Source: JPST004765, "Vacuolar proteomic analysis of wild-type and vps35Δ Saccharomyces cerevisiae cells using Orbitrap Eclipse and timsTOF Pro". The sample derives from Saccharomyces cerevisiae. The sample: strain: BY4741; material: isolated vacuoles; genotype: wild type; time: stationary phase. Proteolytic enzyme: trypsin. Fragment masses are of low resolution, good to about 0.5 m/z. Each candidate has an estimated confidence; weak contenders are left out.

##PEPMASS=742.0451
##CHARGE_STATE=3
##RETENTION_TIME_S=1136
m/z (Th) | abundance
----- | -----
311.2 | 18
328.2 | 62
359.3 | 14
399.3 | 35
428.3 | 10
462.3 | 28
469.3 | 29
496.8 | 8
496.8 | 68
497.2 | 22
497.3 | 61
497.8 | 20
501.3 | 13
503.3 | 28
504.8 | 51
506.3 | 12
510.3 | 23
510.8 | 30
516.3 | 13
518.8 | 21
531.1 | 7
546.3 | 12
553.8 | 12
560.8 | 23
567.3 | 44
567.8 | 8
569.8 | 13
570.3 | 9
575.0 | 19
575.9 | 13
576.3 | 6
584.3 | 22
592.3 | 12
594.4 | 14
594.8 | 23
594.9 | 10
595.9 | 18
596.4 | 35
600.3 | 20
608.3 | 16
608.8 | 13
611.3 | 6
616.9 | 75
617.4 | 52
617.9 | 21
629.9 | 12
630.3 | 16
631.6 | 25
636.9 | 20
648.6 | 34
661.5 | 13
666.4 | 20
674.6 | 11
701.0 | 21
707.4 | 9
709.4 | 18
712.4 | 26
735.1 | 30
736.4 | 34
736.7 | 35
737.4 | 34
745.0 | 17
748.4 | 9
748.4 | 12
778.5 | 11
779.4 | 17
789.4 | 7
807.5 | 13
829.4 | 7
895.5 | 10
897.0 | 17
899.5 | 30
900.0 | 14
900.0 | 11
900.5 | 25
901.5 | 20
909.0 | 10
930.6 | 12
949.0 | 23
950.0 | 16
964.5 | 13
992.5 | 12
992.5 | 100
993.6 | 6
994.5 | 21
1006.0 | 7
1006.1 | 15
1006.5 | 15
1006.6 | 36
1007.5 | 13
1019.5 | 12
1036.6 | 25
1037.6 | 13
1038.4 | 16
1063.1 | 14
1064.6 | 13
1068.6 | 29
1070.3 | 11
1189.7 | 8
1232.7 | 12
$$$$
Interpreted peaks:
y4: 506.3
y6 +LE: 748.4
y7 +F: 895.5
y8 +P: 992.5
y8 2+: 496.8
y10 2+ +PV: 594.8
y16 2+: 899.5
y17 2+ +V: 949.0
y18 2+ +N: 1006.1
y19 2+ +N: 1063.1
b3 +VNN: 328.2
b9 2+: 462.3
b10 +I: 1036.6
b10 2+: 518.8
b11 2+ +P: 567.3
b12 +V: 1232.7
b12 2+: 616.9
b3-NH3: 311.2
parent-H2O 3+: 736.4
y8 iso1: 993.6
b10 iso1: 1037.6
Matches: {"VNNVGQSHSIPVPFLETEEK": "99%"}
Formula: C98H154N26O33 | Matched intensity: 31% | Bonds covered: 11 of 19 | Source protein: Very-long-chain 3-oxoacyl-CoA reductase (IFA38, P38286) | Organism: Saccharomyces cerevisiae | Precursor neutral mass: 2223.113 Da | Cleavage: one end was not made by the enzyme | Stretches of unproven order: G5-S9, L15-E16, T17-K20